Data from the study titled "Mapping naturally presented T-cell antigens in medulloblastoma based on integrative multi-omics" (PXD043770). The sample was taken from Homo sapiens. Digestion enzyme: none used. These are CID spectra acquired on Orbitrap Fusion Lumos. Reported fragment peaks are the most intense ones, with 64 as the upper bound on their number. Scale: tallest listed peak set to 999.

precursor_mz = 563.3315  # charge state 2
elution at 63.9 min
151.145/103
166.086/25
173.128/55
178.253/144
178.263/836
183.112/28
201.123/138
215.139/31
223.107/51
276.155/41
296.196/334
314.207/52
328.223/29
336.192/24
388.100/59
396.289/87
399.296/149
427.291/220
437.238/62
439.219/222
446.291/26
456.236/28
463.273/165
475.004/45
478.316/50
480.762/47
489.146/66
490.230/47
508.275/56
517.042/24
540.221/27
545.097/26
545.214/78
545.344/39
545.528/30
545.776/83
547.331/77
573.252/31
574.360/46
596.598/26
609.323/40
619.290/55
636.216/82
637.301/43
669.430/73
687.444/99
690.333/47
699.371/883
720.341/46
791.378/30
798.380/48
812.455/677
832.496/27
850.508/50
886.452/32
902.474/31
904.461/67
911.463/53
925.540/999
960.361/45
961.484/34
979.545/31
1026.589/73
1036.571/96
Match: VTIIFIYEK
Reliability: 99%
Elemental formula: C56H88N10O14 | Calculated monoisotopic mass: 1124.6481 Da | Mass error: +0.3 ppm | Explained intensity: 60% | Protein match: Basigin (BSG, P35613) | Location: 339-347 | Measured neutral mass: 1124.648 Da
Assignments: {"y7": 925.540, "y5": 699.371, "y6": 812.455, "b3-H2O": 296.196, "y3": 439.219, "b4": 427.291, "y7^2": 463.273, "a4": 399.296, "b2": 201.123, "b6": 687.444, "y8": 1026.589, "b6-H2O": 669.430, "a2": 173.128, "b3": 314.207, "b7": 850.508, "b5": 574.360, "y2": 276.155, "b8": 979.545, "int(TI)": 215.139, "int(TII)": 328.223, "b2-H2O": 183.112, "b7-H2O": 832.496}